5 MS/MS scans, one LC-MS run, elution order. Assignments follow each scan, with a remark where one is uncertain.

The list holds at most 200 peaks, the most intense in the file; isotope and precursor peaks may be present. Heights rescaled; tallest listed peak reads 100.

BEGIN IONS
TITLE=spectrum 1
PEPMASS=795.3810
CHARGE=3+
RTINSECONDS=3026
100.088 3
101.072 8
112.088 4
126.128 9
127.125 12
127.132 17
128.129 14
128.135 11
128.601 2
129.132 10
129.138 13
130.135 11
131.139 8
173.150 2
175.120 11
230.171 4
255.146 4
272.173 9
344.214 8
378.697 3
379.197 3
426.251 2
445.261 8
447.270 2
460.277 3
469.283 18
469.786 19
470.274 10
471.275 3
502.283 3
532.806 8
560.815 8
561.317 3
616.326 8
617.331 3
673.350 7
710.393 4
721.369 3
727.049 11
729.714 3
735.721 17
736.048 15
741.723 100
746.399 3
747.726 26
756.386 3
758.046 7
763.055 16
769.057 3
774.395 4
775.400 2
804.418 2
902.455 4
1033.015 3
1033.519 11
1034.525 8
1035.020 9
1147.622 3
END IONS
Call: (+229.16)-NTGNGTQSSM(+15.99)GS(+79.97)PLTRPTPR
Posterior probability: 70%
Could also be: (+229.16)-NTGNGTQS(+79.97)SM(+15.99)GSPLTRPTPR (15%); (+229.16)-NTGNGTQSS(+79.97)M(+15.99)GSPLTRPTPR (10%)
Source protein: CLIP-associating protein 2 (Clasp2, Q8BRT1); Position in protein: 873-892
Peak labels (best match):
101.072  Imm-Q
112.088  Imm-R-NH3
126.128  reporter
127.125  reporter
127.132  reporter
128.129  reporter
128.135  reporter
129.132  reporter
129.138  reporter
130.135  reporter
131.139  reporter
175.120  y1+
230.171  whole tag
255.146  y2-NH3+
272.173  y2+
344.214  b1+
445.261  b2+
460.277  y8-H2O++
469.283  y8++
469.786  y8++ isotope
470.274  y4+
471.275  y4+ isotope
502.283  b3+
616.326  b4+
617.331  b4+ isotope
673.350  b5+
710.393  y6-NH3+
746.399  a6+
756.386  b6-H2O+
774.395  b6+
775.400  b6+ isotope
902.455  b7+

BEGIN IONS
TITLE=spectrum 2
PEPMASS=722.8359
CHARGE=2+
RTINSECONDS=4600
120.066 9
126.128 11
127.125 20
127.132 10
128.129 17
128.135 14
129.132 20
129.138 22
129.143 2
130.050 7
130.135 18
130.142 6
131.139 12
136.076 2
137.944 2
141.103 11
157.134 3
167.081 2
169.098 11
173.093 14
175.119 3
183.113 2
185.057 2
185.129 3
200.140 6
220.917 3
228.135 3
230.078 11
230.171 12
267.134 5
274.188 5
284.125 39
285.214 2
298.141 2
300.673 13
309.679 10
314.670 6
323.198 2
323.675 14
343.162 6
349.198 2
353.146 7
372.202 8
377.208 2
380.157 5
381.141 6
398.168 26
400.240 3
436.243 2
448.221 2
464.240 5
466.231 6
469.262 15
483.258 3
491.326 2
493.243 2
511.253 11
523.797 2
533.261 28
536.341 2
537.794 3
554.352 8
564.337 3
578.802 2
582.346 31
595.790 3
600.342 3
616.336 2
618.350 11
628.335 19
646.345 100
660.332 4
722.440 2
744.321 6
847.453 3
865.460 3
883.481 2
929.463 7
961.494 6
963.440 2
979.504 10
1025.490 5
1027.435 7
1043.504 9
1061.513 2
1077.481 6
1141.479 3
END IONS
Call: (+229.16)-M(+15.99)SS(+79.97)LPADNLAT
Posterior probability: 95%
Share of listed intensity explained: 59%; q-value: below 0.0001; Source protein: Pituitary adenylate cyclase-activating polypeptide type I receptor (Adcyap1r1, P70205); Position in protein: 486-496
Peak labels:
120.066  y1+
126.128  reporter
127.125  reporter
127.132  reporter
128.129  reporter
128.135  reporter
129.132  reporter
129.138  reporter
129.143  reporter
130.135  reporter
130.142  reporter
131.139  reporter
173.093  y2-H2O+
230.171  whole tag
284.125  PAD internal
343.162  DNL internal
377.208  b1+
398.168  PADN internal
400.240  b2-CH4SO+
436.243  a2+
464.240  b2+
511.253  PADNL internal
533.261  y5+
646.345  b4-H3PO4+
744.321  b4+
929.463  b7-H3PO4+
963.440  y9-H2O+
1027.435  b7+
1043.504  b8-H3PO4+
1077.481  b8-CH4SO+
1141.479  b8+

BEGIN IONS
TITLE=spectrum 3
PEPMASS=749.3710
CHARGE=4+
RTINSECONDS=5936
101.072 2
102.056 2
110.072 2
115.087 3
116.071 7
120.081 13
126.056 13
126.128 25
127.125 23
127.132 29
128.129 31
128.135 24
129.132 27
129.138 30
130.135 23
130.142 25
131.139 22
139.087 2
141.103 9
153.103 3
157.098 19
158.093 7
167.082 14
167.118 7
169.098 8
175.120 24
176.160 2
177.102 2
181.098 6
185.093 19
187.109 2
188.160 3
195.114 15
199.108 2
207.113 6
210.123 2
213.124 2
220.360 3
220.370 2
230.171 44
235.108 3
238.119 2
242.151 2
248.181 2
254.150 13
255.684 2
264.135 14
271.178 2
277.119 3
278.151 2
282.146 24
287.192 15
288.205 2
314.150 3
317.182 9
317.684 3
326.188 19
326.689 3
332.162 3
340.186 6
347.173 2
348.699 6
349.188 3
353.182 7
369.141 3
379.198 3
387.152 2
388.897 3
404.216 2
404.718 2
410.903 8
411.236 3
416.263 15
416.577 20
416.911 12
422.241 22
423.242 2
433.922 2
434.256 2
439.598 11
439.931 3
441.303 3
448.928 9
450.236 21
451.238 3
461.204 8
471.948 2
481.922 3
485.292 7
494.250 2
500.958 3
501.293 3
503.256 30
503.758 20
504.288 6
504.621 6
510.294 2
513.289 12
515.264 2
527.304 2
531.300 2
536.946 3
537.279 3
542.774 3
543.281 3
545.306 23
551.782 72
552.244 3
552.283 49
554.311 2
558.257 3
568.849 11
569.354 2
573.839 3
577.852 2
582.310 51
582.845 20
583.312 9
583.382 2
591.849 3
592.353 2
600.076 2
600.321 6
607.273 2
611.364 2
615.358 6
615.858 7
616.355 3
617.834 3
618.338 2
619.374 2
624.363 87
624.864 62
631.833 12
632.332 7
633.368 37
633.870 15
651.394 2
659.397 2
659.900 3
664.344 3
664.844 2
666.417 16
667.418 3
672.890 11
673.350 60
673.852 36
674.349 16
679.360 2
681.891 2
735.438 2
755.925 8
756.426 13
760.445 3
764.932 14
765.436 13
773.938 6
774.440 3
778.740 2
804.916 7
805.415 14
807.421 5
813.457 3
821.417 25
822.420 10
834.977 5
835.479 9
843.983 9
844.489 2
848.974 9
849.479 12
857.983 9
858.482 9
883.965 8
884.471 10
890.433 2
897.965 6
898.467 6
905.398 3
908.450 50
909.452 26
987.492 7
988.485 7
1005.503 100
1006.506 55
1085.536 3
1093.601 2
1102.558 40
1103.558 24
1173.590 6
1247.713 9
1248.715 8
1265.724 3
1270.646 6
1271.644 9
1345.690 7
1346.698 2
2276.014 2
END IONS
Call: (+229.16)-GPES(+79.97)PQK(+229.16)TPPS(+79.97)PAPPSFEEQLR
Posterior probability: 65%
Could also be: (+229.16)-GPES(+79.97)PQK(+229.16)T(+79.97)PPSPAPPSFEEQLR (35%)
Source protein: Ankyrin repeat domain-containing protein 13D (Ankrd13d, Q6PD24); Position in protein: 549-570
Peak labels (best match):
101.072  Imm-Q
102.056  Imm-E
120.081  Imm-F
126.128  reporter
127.125  reporter
127.132  reporter
128.129  reporter
128.135  reporter
129.132  reporter
129.138  reporter
130.135  reporter
130.142  reporter
131.139  reporter
141.103  PA-CO internal
157.098  PS-CO internal
158.093  y1-NH3+
167.082  PS-H2O internal
167.118  PP-CO internal
169.098  PA internal
175.120  y1+
181.098  TP-H2O internal
185.093  PS internal
195.114  PP internal
199.108  TP internal
207.113  SF-CO internal
230.171  whole tag
235.108  SF internal
242.151  QL internal
264.135  PPS-H2O internal
271.178  y2-NH3+
277.119  FE internal
282.146  PPS internal
287.192  b1+
288.205  y2+
314.150  PSF-H2O internal
332.162  PSF internal
353.182  APPS internal
369.141  EEQ-H2O internal
387.152  EEQ internal
416.263  y3+
450.236  PAPPS internal
451.238  PAPPS internal isotope
461.204  PSFE internal
485.292  a3+
494.250  y8-H2O++
503.256  y8++
503.758  y8++ isotope
513.289  b3+
542.774  y9-H2O++
543.281  y9-H2O++ isotope
545.306  y4+
551.782  y9++
552.283  y9++ isotope
558.257  PPSFE internal
582.310  b4-H3PO4+
582.845  b7-H3PO4++
583.312  b4-H3PO4+ isotope
583.382  PQK(+229.16) internal
631.833  b7++
632.332  b7++ isotope
633.368  b8-H3PO4++
633.870  b8-H3PO4++ isotope
673.350  b8-H2O++
673.852  b8-H2O++ isotope
674.349  b8-H2O++ 2nd isotope
679.360  b5-H3PO4+
681.891  b9-H3PO4++
807.421  b6-H3PO4+
821.417  y6+
822.420  y6+ isotope
890.433  y7-H2O+
897.965  b13-H3PO4++
898.467  b13-H3PO4++ isotope
905.398  b6+
908.450  y7+
909.452  y7+ isotope
987.492  y8-H2O+
988.485  y8-NH3+
1005.503  y8+
1006.506  y8+ isotope
1085.536  y9-NH3+
1102.558  y9+
1103.558  y9+ isotope
1173.590  y10+
1265.724  b8-H3PO4+
1270.646  y11+
1271.644  y11+ isotope
1345.690  b8-H2O+
1346.698  b8-H2O+ isotope

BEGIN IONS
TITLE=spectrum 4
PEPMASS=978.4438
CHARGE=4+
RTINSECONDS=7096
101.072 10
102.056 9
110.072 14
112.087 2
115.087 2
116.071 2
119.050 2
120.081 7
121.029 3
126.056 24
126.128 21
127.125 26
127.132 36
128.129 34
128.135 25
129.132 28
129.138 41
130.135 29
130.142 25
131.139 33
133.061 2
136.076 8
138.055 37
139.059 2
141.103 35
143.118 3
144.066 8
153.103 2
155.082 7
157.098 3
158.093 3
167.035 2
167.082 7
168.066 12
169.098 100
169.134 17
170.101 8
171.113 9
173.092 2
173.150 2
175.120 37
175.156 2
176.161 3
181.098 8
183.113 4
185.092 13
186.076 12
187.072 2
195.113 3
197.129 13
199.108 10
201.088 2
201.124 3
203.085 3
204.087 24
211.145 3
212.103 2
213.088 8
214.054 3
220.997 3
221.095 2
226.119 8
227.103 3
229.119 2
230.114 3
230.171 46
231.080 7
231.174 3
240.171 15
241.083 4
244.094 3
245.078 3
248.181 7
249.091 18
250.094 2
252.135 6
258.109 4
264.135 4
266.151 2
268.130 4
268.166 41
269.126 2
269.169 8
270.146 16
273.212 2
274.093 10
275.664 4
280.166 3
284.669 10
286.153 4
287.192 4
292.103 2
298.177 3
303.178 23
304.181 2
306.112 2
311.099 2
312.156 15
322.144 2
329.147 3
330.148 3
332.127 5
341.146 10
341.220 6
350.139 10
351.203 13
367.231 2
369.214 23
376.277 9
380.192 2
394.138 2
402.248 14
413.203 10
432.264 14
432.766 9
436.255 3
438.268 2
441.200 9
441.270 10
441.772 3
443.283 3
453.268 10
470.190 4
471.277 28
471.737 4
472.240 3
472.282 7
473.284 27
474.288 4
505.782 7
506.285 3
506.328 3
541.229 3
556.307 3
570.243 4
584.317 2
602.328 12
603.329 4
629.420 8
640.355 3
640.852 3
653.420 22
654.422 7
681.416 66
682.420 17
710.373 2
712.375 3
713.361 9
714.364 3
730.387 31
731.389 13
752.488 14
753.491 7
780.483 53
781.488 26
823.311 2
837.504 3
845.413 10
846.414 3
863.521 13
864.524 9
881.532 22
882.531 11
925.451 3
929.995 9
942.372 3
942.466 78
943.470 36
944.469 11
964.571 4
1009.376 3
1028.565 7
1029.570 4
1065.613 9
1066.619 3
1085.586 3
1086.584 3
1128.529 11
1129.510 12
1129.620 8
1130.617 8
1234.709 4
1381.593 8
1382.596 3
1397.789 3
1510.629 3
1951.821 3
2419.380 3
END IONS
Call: (+229.16)-GPSPLVTM(+15.99)TPAVPAVT(+79.97)PVDEES(+79.97)SDGEPDQEAVQR
Posterior probability: 30%
Could also be: (+229.16)-GPSPLVTM(+15.99)TPAVPAVT(+79.97)PVDEESS(+79.97)DGEPDQEAVQR (25%); (+229.16)-GPSPLVTM(+15.99)T(+79.97)PAVPAVT(+79.97)PVDEESSDGEPDQEAVQR (10%); (+229.16)-GPSPLVTM(+15.99)TPAVPAVTPVDEES(+79.97)S(+79.97)DGEPDQEAVQR (10%)
Peak labels (best match):
101.072  Imm-Q
102.056  Imm-E
112.087  Imm-R-NH3
126.128  reporter
127.125  reporter
127.132  reporter
128.129  reporter
128.135  reporter
129.132  reporter
129.138  reporter
130.135  reporter
130.142  reporter
131.139  reporter
158.093  y1-NH3+
175.120  y1+
230.171  whole tag
231.174  whole tag isotope
252.135  TPA-H2O internal
268.166  PAV internal
269.169  PAV internal isotope
270.146  TPA internal
280.166  SPL-H2O internal
286.153  y2-NH3+
287.192  b1+
298.177  SPL internal
303.178  y2+
304.181  y2+ isotope
312.156  PVD internal
329.147  QEA internal
332.127  TM(+15.99)T-H2O internal
341.146  PDQ internal
350.139  TM(+15.99)T internal
369.214  TPAV internal
402.248  y3+
436.255  PAVPA internal
441.200  PVDE internal
443.283  a3+
453.268  b3-H2O+
470.190  EPDQ internal
471.277  b3+
471.737  y8++
472.240  y8++ isotope
472.282  b3+ isotope
473.284  y4+
474.288  y4+ isotope
541.229  PDQEA internal
570.243  PVDEE internal
584.317  y5-H2O+
602.328  y5+
603.329  y5+ isotope
653.420  a5+
654.422  a5+ isotope
681.416  b5+
682.420  b5+ isotope
712.375  y6-H2O+
713.361  y6-NH3+
714.364  y6-NH3+ isotope
730.387  y6+
731.389  y6+ isotope
752.488  a6+
753.491  a6+ isotope
780.483  b6+
781.488  b6+ isotope
845.413  y7+
846.414  y7+ isotope
863.521  b7-H2O+
864.524  b7-H2O+ isotope
881.532  b7+
882.531  b7+ isotope
942.466  y8+
943.470  y8+ isotope
944.469  y8+ 2nd isotope
964.571  b8-CH4SO+
1028.565  b8+
1029.570  b8+ isotope
1065.613  b9-CH4SO+
1066.619  b9-CH4SO+ isotope
1128.529  y10+
1129.620  b9+
1130.617  b9+ isotope

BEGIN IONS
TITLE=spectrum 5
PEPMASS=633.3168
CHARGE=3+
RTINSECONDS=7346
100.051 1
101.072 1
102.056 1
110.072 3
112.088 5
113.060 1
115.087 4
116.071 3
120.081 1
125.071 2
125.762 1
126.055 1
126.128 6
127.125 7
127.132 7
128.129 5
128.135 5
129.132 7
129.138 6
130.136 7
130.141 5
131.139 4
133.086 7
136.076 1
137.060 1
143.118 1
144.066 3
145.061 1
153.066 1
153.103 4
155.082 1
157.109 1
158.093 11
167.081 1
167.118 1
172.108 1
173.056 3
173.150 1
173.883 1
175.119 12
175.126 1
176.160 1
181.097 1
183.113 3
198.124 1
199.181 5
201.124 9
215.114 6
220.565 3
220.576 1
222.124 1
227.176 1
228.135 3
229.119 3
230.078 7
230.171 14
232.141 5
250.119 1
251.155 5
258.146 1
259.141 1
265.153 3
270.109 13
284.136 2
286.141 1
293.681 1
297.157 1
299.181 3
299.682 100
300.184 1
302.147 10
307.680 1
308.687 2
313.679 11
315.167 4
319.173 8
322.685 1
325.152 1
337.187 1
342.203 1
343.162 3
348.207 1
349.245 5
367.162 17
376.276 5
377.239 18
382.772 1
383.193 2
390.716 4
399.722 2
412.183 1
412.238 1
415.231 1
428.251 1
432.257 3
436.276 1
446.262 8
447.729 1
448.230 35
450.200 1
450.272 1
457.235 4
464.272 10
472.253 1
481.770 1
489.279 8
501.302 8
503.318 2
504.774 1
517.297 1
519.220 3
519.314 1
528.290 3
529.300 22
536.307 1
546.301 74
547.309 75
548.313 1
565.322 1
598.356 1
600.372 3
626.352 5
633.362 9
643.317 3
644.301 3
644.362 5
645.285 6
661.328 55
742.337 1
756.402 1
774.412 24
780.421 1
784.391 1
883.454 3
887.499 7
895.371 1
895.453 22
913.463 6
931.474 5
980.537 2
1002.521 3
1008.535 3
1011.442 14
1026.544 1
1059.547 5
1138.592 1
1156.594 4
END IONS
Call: (+229.16)-FST(+79.97)PPGDLLDGGLSGR
Posterior probability: 95%
Share of listed intensity explained: 62%; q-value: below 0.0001; Source protein: B-cell lymphoma/leukemia 11B (Bcl11b, Q99PV8); Position in protein: 742-757
Peak labels:
112.088  Imm-R-NH3
120.081  Imm-F
126.128  reporter
127.125  reporter
127.132  reporter
128.129  reporter
128.135  reporter
129.132  reporter
129.138  reporter
130.136  reporter
130.141  reporter
131.139  reporter
145.061  SG internal
155.082  PG internal
157.109  y1-H2O+
158.093  y1-NH3+
173.056  GD internal
175.119  y1+
183.113  LS-H2O internal
199.181  LL-CO internal
201.124  LS internal
215.114  y2-NH3+
227.176  LL internal
228.135  GGL internal
229.119  DL internal
230.078  DGG internal
230.171  whole tag
232.141  y2+
258.146  GLS internal
270.109  PGD internal
286.141  GDL internal
302.147  y3-NH3+
315.167  GGLS internal
319.173  y3+
342.203  DLL internal
343.162  LDGG internal
349.245  a1+
367.162  PPGD internal
377.239  b1+
383.193  PGDL internal
415.231  y4-NH3+
432.257  y4+
436.276  a2+
446.262  b2-H2O+
464.272  b2+
472.253  y5-NH3+
489.279  y5+
528.290  y6-H2O+
546.301  y6+
547.309  b3-H3PO4+
548.313  b3-H3PO4+ isotope
643.317  y7-H2O+
644.301  y7-NH3+
644.362  b4-H3PO4+
645.285  b3+
661.328  y7+
742.337  b4+
756.402  y8-H2O+
774.412  y8+
887.499  y9+
913.463  b7-H3PO4+
1002.521  y10+
1011.442  b7+
1026.544  b8-H3PO4+
1059.547  y11+
1138.592  y12-H2O+
1156.594  y12+

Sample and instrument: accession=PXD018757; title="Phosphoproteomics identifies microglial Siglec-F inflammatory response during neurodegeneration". Sample organism: Mus musculus. Experimental condition: method: TMT labelled, phosphopeptide enrichment, LC-MS/MS. Digestion was done with trypsin. Fragmentation was carried out by HCD.